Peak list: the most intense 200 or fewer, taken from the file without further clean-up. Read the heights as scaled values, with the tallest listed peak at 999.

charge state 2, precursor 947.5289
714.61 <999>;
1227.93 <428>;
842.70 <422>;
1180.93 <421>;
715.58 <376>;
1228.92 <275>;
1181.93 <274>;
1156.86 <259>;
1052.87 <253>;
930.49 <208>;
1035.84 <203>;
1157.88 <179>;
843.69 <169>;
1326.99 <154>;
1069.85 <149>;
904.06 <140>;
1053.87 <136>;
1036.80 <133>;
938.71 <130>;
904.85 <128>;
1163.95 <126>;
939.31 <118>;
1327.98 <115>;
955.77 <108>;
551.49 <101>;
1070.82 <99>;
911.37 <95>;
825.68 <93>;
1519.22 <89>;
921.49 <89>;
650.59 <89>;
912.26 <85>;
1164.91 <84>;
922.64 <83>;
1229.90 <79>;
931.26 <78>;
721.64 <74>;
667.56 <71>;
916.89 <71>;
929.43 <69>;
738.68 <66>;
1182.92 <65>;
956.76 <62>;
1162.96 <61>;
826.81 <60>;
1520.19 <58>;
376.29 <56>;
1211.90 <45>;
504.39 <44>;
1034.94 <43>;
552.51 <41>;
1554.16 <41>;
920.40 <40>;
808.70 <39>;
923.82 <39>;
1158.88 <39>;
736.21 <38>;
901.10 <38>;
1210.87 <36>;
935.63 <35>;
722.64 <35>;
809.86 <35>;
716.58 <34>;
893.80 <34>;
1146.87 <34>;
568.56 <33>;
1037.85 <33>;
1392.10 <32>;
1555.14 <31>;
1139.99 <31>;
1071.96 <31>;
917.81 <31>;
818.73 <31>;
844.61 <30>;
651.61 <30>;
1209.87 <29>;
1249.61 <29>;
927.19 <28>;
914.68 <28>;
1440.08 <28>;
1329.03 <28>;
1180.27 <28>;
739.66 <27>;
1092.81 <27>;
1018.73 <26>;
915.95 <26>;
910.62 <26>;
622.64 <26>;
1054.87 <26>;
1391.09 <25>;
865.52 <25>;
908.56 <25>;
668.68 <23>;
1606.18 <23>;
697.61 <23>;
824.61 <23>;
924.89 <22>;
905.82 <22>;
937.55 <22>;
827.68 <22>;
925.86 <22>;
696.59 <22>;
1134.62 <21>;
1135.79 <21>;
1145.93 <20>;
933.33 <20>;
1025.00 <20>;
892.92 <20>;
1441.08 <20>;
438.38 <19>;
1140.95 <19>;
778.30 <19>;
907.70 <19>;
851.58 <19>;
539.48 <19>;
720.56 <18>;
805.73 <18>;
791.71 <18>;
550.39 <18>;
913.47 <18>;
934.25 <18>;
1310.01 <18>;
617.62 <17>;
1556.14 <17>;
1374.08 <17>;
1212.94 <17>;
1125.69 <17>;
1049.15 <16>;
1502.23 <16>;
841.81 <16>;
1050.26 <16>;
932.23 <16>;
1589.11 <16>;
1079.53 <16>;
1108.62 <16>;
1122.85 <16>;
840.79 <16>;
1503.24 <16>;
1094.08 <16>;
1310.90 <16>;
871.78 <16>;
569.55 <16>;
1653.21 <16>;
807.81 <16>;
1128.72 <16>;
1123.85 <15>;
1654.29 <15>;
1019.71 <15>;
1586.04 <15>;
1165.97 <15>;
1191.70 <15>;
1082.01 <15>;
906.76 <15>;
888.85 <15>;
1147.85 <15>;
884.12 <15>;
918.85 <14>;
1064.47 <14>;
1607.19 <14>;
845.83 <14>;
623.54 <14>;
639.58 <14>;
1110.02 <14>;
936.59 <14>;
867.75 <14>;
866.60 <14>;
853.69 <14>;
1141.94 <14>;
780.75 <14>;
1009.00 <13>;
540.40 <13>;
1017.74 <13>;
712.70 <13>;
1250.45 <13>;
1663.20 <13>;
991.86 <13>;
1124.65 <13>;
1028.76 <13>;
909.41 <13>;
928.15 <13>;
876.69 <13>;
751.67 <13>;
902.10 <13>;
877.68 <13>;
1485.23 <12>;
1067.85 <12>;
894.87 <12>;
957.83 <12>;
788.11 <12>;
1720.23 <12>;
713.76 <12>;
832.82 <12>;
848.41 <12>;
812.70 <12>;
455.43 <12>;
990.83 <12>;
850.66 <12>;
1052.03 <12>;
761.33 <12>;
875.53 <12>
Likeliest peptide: QIVNLVASNIQPLQSGGR (99%)
Modified residues: none; Calculated mass: 1893.0432 Da; Mass error: +0.0 ppm; Bonds covered: 12 of 17; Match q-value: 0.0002; Stretches of unproven order: Q1-V3, P12-L13, G16-R18
Annotated peaks: 376.29 y4, 504.39 y5, 714.61 y7, 842.70 y8, 955.77 y9, 1069.85 y10, 1156.86 y11, 1227.93 y12, 1326.99 y13, 1440.08 y14, 1554.16 y15, 568.56 b5, 667.56 b6, 738.68 b7, 825.68 b8, 1052.87 b10, 1180.93 b11, 1391.09 b13, 1519.22 b14, 1606.18 b15, 696.59 y7-H2O, 697.61 y7-NH3, 824.61 y8-H2O, 1209.87 y12-H2O, 1210.87 y12-NH3, 551.49 b5-NH3, 650.59 b6-NH3, 721.64 b7-NH3, 808.70 b8-NH3, 1035.84 b10-NH3, 1162.96 b11-H2O, 1163.95 b11-NH3, 552.51 b5-NH3+i, 569.55 b5+i, 651.61 b6-NH3+i, 668.68 b6+i, 715.58 y7+i, 722.64 b7-NH3+i, 739.66 b7+i, 826.81 b8+i, 843.69 y8+i, 956.76 y9+i, 1036.80 b10-NH3+i, 1053.87 b10+i, 1070.82 y10+i, 1157.88 y11+i, 1164.91 b11-NH3+i, 1181.93 b11+i, 1228.92 y12+i, 1327.98 y13+i, 1441.08 y14+i, 1520.19 b14+i, 1555.14 y15+i, 1607.19 b15+i

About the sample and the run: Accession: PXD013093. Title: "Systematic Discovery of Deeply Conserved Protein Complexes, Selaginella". Biological source: Selaginella moellendorffii. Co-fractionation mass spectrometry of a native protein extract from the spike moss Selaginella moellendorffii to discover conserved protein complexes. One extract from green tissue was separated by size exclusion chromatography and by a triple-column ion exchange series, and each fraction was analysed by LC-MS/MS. Sample details: run type: fraction series; material: green tissue; extract: native protein extract, size exclusion chromatography; fraction: SEC fraction 23. Protease: trypsin. Tandem mass spectra were obtained on Orbitrap Fusion Lumos. Fragments were measured at unit resolution, so match them within 0.5 m/z.